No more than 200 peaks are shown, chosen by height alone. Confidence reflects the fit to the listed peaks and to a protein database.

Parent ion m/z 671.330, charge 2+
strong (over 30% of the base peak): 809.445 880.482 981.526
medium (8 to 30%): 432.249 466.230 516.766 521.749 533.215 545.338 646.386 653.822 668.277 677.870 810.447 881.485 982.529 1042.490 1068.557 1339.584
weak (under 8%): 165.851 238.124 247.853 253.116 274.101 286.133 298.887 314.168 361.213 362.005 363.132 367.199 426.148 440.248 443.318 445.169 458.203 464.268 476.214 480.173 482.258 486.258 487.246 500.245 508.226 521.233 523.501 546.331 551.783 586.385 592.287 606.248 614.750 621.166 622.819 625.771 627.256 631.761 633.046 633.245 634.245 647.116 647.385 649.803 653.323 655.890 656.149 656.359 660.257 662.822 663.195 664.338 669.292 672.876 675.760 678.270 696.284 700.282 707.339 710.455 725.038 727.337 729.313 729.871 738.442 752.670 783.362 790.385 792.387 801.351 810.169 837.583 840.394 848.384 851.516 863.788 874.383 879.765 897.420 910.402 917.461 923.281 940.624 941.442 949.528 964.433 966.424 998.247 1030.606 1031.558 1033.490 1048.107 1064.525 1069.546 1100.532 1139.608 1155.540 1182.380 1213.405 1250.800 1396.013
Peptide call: SDASTAYTLAVSR
Confidence: secure, 99%
Modified residues: none | Chemical formula: C56H92N16O22 | Calculated mass: 1340.6572 Da | Intensity explained: 44% | Bond coverage: 9 of 12 | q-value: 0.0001 | From protein: Carboxylesterase type B domain-containing protein (PDIGIT_LOCUS5802, A0A9W4UD30) | Location: 29-41 | Organism: Periconia digitata
Fragment ions: 361.213 = y3 +VSR, 432.249 = y4 +A, 545.338 = y5 +L, 646.386 = y6 +T, 809.445 = y7 +Y, 880.482 = y8 +A, 981.526 = y9 +T, 1068.557 = y10 +S, 1139.608 = y11 +A, 274.101 = b3 +SDA, 533.215 = b6 +STA, 696.284 = b7 +Y, 910.402 = b9 +TL, 482.258 = y9-H2O^2, 678.270 = b7-H2O, 662.822 = p-NH3^2, 647.385 = y6 isotope, 810.447 = y7 isotope, 881.485 = y8 isotope, 982.529 = y9 isotope

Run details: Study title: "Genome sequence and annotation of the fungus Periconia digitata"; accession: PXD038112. The sample was sourced from Periconia digitata. Sample conditions: strain: Y3 (CNCM I-4278); material: mycelium. Peptides were produced with trypsin as the protease. The experiment used timsTOF Pro as its mass spectrometer.